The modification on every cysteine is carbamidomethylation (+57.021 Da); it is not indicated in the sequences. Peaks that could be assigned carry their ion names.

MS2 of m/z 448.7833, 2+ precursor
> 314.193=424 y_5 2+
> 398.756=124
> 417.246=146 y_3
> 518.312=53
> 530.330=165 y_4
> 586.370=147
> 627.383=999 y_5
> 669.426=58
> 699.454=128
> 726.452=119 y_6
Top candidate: GIVPLLER (confidence 0.99)
Elemental formula: C41H73N11O11 | Calculated monoisotopic mass: 895.5491 Da | Precursor mass error: +3.3 ppm | Intensity explained: 78% | Backbone bonds with an ion: 4 of 7

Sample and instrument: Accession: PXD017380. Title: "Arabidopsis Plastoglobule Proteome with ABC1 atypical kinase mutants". Organism(s): Arabidopsis thaliana. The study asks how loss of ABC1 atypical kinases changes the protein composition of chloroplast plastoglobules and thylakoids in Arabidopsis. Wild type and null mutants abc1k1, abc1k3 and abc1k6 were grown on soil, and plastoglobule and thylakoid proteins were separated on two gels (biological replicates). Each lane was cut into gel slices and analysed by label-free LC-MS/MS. Conditions of this sample: strain: Col-0; time: 2.5 weeks growth; medium: soil, 16 hour photoperiod. Proteolysis: trypsin. Measurements were performed with Q Exactive as the instrument.